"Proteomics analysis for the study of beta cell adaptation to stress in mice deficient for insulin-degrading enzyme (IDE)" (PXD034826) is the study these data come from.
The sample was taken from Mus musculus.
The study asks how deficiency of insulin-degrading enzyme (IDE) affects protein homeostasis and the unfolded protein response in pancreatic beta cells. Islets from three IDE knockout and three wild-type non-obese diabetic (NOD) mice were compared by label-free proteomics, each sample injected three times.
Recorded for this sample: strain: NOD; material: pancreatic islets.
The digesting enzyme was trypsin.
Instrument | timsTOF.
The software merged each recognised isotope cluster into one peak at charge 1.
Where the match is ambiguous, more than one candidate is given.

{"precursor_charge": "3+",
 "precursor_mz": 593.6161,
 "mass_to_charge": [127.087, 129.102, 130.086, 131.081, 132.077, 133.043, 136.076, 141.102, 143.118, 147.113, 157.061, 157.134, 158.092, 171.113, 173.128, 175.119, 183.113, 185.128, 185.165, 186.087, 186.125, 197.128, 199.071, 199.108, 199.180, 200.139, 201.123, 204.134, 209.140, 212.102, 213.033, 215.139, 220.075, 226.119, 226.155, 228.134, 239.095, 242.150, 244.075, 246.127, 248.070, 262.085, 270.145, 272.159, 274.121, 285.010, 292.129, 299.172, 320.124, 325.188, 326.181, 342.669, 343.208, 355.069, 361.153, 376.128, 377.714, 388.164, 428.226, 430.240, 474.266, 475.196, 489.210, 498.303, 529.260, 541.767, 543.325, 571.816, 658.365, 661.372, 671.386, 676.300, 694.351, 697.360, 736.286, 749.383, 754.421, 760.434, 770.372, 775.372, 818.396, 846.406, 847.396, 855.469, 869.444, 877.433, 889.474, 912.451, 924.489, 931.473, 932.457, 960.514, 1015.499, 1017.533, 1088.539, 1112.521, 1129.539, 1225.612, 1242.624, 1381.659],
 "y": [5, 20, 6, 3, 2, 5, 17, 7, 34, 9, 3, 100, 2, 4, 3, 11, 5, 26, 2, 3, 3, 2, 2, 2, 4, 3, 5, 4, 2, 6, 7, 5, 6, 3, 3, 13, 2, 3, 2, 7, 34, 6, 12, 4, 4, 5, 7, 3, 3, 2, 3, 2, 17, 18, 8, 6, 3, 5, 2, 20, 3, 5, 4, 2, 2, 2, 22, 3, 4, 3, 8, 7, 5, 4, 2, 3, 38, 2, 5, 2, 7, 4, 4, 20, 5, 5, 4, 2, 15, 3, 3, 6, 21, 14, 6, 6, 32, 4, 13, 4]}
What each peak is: [(175.119, "y_1"), (343.208, "y_3"), (430.240, "y_4"), (543.325, "y_5"), (671.386, "y_6"), (242.150, "b_2"), (489.210, "b_4"), (158.092, "y_1-17"), (326.181, "y_3-17"), (754.421, "y_7-18"), (377.714, "y_7-18(2+)"), (133.043, "immonium C(cam)")]
Candidates, best first:
1. (+57.02)-AISC(+57.02)LNC(+57.02)MTQLSPAR: possible
2. AISC(+57.02)LNC(+57.02)M(+57.02)TQLSPAR: unlikely